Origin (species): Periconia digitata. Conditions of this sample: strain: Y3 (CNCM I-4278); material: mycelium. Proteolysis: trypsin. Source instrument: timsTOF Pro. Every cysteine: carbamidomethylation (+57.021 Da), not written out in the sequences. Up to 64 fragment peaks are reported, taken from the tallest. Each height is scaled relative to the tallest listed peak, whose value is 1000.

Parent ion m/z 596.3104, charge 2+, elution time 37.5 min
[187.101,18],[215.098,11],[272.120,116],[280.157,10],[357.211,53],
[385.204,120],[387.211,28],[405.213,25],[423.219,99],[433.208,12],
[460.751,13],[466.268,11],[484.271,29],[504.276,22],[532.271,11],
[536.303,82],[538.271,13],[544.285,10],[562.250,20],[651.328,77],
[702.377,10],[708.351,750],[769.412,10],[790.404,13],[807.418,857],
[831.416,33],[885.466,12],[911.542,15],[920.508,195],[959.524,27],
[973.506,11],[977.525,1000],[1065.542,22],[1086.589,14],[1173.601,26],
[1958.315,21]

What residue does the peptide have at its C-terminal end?
Lysine (K).

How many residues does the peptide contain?
It has 11 residues.

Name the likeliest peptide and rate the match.
DVGLVGDLFEK, 0.99

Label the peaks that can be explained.
423.219 = y3 +FEK, 536.303 = y4 +L, 651.328 = y5 +D, 708.351 = y6 +G, 807.418 = y7 +V, 920.508 = y8 +L, 460.751 = y8++, 977.525 = y9 +G, 215.098 = b2 +DV, 272.120 = b3 +G, 385.204 = b4 +L, 484.271 = b5 +V, 769.412 = b8 +GDL, 405.213 = y3-H2O, 466.268 = b5-H2O, 357.211 = a4

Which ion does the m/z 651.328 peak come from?
The peak at m/z 651.328 is y5: the last 5 residues (DLFEK), charge 1+.

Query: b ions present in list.
b2, b3, b4, b5 and b8.

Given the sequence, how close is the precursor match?
By calculation the m/z is 596.3164, which means an error of -10.1 ppm.

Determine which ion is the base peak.
The ion y9 gives the peak at m/z 977.525; it corresponds to the last 9 residues (GLVGDLFEK), charge 1+.